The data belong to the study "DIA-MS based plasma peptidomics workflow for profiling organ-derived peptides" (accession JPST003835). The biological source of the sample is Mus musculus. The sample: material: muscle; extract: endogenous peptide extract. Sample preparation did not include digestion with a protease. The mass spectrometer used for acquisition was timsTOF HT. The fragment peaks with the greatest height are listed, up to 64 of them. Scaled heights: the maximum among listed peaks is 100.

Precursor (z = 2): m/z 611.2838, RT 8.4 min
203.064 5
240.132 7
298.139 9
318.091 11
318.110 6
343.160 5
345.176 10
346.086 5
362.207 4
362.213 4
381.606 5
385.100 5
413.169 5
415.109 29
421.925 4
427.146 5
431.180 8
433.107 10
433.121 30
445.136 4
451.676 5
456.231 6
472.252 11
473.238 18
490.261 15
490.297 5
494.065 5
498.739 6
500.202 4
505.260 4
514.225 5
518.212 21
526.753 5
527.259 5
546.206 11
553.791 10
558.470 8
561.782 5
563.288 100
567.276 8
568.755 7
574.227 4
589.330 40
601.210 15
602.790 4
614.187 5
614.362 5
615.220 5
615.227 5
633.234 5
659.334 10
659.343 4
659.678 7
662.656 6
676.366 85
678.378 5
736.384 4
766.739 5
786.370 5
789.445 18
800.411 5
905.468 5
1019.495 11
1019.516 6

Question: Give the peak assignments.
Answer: 203.064 (b2); 318.091 (b3); 345.176 (y3-NH3); 346.086 (int. DDD); 362.207 (y3); 415.109 (b4-H2O); 431.180 (int. DDLS); 433.121 (b4); 472.252 (y4-H2O); 473.238 (y4-NH3); 490.261 (y4); 518.212 (a5); 546.206 (b5); 589.330 (y5); 615.227 (b6-H2O); 633.234 (b6); 659.334 (y6-NH3); 676.366 (y6); 789.445 (y7); 1019.495 (y9)

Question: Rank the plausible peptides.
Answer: SDDDLSVQQKS
ID confidence: 99%

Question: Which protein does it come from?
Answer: Svs2 protein (Semg1, Q3B802), residues 299 to 309; number of other genes with the same peptide: 1.

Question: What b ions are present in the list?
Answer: b2, b3, b4, b5 and b6.

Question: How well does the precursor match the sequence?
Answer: theoretical_mz=611.2833; error=+0.8 ppm.

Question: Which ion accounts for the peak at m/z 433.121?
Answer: The ion b4 accounts for m/z 433.121: the first 4 residues (SDDD), charge 1+.